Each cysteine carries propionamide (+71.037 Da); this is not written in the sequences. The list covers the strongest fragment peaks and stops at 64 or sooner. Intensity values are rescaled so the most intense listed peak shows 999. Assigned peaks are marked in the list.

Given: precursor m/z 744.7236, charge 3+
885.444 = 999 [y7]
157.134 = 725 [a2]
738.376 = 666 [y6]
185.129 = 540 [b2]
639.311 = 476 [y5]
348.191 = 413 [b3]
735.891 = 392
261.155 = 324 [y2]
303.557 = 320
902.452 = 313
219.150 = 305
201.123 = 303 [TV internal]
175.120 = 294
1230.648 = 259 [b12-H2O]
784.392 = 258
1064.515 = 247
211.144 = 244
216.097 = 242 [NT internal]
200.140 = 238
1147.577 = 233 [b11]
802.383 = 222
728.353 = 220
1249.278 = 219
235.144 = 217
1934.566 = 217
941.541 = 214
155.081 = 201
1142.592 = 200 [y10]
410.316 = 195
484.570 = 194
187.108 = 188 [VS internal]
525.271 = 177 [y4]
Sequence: ALYVSDKLEAGTVFVNTYNK [0.90]
Mods: none; Calculated mass: 2231.1474 Da; Mass error: +0.7 ppm; Explained intensity: 56%; Organism: Bos taurus; Residues the ladder does not order: A1-L2, V4-A10, T12-V13, T17-Y18, N19-K20

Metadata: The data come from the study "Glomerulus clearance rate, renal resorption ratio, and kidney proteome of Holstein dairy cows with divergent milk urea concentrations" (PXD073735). The material is from Bos taurus. Experimental condition: strain: German Holstein; material: kidney cortex and medulla; medium: total mixed ration, 15% crude protein. Protein cleavage by trypsin. Mass spectrometer used: Q Exactive HF.